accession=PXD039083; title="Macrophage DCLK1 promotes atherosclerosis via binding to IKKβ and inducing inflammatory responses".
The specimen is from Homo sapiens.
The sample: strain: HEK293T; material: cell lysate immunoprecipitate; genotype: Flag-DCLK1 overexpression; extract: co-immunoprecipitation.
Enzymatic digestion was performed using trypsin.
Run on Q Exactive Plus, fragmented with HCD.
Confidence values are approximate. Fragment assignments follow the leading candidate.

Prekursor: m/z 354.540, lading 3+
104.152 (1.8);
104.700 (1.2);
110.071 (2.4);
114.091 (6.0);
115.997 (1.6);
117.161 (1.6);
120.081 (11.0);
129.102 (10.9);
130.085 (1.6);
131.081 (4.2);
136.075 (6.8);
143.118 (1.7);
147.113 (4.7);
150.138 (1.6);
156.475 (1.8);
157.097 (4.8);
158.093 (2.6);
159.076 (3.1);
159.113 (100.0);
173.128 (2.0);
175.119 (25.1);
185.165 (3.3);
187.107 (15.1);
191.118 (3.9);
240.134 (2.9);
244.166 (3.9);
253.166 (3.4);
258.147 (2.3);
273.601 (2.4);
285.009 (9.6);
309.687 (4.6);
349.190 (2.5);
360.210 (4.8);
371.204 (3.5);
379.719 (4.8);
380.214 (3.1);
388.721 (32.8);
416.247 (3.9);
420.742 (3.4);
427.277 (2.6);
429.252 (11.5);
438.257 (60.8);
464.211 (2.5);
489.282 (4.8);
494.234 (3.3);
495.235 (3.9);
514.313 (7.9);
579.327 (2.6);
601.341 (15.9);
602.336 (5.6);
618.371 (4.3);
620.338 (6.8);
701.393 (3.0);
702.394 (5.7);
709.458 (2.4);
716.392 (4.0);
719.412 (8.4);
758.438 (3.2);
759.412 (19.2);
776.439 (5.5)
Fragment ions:
175.119 → y1
618.371 → y5
309.687 → y5(2+)
719.412 → y6
360.210 → y6(2+)
776.439 → y7
388.721 → y7(2+)
438.257 → y8(2+)
187.107 → b2
158.093 → y1-17
427.277 → y3-17
514.313 → y4-17
601.341 → y5-17
701.393 → y6-18
702.394 → y6-17
759.412 → y7-17
379.719 → y7-18(2+)
380.214 → y7-17(2+)
429.252 → y8-18(2+)
159.113 → a2
129.102 → int VG-28
131.081 → int GT-28
157.097 → int VG
159.076 → int GT
Candidate: SVVGTSSLRR (high)
Modified residues: none
Elemental formula: C43H80N16O15
Monoisotopic mass: 1060.5989 Da
Share of listed intensity explained: 73%
Bond coverage: 5 of 9
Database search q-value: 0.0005
Protein's organism: Homo sapiens
Order not shown by the fragments: S1-V2, S6-R9